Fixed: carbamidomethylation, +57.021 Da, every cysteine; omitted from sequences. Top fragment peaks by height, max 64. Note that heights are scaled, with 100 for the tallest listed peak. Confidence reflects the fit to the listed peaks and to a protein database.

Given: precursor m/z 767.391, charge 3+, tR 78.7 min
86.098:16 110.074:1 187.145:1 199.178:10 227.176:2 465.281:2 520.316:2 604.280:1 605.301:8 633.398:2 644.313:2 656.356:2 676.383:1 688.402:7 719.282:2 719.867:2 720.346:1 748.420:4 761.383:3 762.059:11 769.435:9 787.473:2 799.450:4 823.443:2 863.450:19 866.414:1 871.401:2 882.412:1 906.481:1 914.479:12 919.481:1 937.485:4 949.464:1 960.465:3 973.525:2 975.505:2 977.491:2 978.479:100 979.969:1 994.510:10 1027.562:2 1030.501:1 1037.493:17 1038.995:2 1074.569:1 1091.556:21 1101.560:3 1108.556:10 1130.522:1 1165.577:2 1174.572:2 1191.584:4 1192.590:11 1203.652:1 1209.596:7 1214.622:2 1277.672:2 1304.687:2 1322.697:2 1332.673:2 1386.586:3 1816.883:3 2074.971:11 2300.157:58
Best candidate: LIDAAFEAHEETGEVPVMITK
Confidence in the match: good, 90%
Next best: none close
Chemical formula: C102H162N24O34S | Calculated mass: 2299.1406 Da | Share of listed intensity explained: 29% | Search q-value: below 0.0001 | Observed mass: 2299.151 Da | Residues the ladder does not order: F6-H9, G13-E14, P16-K21
Annotation:
| m/z | ion |
|---|---|
| 86.10 | L/I immonium |
| 110.07 | H immonium |
| 199.18 | a2 |
| 227.18 | b2 |
| 688.40 | y6 |
| 761.38 | parent-H2O(3+) |
| 787.47 | y7 |
| 973.53 | y9 |
| 979.97 | y18(2+) |
| 1037.49 | y19(2+) |
| 1074.57 | y10 |
| 1203.65 | y11 |
| 1332.67 | y12 |
| 1816.88 | y16 |
| 2300.16 | parent |
Another precursor seems to contribute: IITHPNFNGNTLDNDIM[+15.9949]LIK, 3+, precursor 767.06. Ions: b4 465.28, y4 520.32, y5 633.40, b7 823.44, b8 937.49, y8 977.49, b9 994.51, b10 1108.56, b11 1209.60

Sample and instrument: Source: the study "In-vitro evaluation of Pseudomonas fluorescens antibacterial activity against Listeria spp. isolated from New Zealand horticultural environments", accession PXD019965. The biological source of the sample is Pseudomonas fluorescens. Pseudomonas fluorescens isolates from an apple packhouse that inhibit Listeria on solid media were profiled by whole-cell lysate proteomics to compare secretion system proteins, especially the type VI secretion system, among strains. Four strains were analysed. Experimental condition: material: cells; medium: BHI broth; time: 24 h growth; extract: whole-cell lysate, tryptic digest. The proteins were cleaved with trypsin. The mass spectrometer used for acquisition was TripleTOF 6600.